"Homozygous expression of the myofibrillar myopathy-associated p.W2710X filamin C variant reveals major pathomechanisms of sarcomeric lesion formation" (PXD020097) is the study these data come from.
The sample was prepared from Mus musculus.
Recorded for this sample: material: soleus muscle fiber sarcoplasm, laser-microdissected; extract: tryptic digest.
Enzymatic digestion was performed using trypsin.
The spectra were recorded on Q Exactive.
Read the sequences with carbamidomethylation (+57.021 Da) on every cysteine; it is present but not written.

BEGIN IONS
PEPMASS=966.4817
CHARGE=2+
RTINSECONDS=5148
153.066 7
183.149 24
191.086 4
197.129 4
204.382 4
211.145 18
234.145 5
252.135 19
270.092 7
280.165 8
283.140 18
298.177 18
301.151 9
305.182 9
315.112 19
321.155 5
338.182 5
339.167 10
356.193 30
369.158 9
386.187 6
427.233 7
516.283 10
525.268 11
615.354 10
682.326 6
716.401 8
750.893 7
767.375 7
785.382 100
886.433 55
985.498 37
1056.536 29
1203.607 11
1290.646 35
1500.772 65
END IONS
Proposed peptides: {"GGVSMPLSFAVTPYGYASK": "99%"}
Calculated monoisotopic mass: 1930.9499 Da; Intensity explained: 76%; Protein match: Myomesin-1 (Myom1, Q62234); Residues: 364-382; Taxon: Mus musculus
Peak identities: int(PL-28) = 183.15; int(PL) = 211.15; y2 = 234.15; int(PLS-18) = 280.17; b4-18 = 283.14; int(PLS) = 298.18; b4 = 301.15; y3 = 305.18; int(PLSFA) = 516.28; y5 = 525.27; int(PLSFAV) = 615.35; y14^2 = 750.89; y7-18 = 767.38; y7 = 785.38; y8 = 886.43; y9 = 985.50; y10 = 1056.54; y11 = 1203.61; y12 = 1290.65; y14 = 1500.77